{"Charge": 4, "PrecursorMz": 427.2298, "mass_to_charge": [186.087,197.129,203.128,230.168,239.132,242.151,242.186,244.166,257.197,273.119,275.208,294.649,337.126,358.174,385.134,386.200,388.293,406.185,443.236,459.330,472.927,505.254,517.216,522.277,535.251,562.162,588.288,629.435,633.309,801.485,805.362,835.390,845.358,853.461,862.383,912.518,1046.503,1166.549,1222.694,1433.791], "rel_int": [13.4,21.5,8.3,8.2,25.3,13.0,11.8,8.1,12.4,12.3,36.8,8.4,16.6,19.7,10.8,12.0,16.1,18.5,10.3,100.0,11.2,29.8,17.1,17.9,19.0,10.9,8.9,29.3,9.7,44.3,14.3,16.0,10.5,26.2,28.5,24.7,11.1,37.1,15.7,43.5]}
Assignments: 186.087 = int GQ; 230.168 = y4++; 242.151 = int GIA; 242.186 = int LK; 257.197 = y2-H2O+; 273.119 = b3+; 275.208 = y2+; 388.293 = y3+; 406.185 = int PNHG; 459.330 = y4+; 505.254 = int PNHGV; 629.435 = y6+; 633.309 = int PNHGVQ; 801.485 = y8+; 912.518 = y9-NH3+; 1222.694 = y12+; 1433.791 = y14+
ID: SGQPNHGVQGDGIALKK [strong, 90%]
PTMs: none
Calculated monoisotopic mass: 1704.8907 Da
Cleavages seen: 7 of 16
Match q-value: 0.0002
Organism: Saccharomyces cerevisiae

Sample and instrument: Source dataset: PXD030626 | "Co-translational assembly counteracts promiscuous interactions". Species: Saccharomyces cerevisiae. Sample details: material: affinity pull-down eluate. Enzymatic digestion was performed using trypsin. Which instrument? Orbitrap Fusion Lumos. Processing: isotope clusters collapsed and converted to charge 1; other peaks left as measured.